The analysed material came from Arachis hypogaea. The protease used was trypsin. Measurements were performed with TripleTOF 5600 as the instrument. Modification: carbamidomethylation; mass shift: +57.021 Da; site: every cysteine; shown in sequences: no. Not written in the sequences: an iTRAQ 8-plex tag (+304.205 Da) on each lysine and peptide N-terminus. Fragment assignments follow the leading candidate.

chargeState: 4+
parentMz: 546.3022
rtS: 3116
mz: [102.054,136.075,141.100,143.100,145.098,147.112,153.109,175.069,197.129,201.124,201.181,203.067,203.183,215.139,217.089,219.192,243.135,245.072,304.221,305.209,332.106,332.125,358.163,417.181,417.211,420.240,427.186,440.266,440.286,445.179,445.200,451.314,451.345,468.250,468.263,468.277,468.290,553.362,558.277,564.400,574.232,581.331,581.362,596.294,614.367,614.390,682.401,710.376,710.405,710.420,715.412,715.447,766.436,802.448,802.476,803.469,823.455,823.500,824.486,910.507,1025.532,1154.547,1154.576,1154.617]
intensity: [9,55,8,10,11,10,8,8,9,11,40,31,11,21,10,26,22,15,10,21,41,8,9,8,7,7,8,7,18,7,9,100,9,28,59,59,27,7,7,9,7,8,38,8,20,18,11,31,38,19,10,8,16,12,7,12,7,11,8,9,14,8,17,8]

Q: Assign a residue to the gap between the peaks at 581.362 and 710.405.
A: Observed difference: 129.043. Matching residue: glutamate (E). Residue mass: 129.043.

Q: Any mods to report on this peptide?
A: None to report.

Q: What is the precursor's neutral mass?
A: 2181.180 Da, where the mass equals 4 times (m/z − 1.00728).

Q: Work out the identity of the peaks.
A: 451.314 [y_1 +K], 614.390 [y_2 +Y], 802.448 [y_4 +ST], 468.277 [b_1 +Y], 581.362 [b_2 +L], 710.405 [b_3 +E], 823.500 [b_4 +I], 910.507 [b_5 +S], 1025.532 [b_6 +D], 1154.576 [b_7 +E], 440.286 [a_1], 553.362 [a_2], 682.401 [a_3], 332.106 [internal-SDE], 102.054 [imm(E)], 136.075 [imm(Y)]

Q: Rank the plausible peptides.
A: YLEISDEILSTYK, confident

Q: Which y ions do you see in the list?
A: y1, y2 and y4.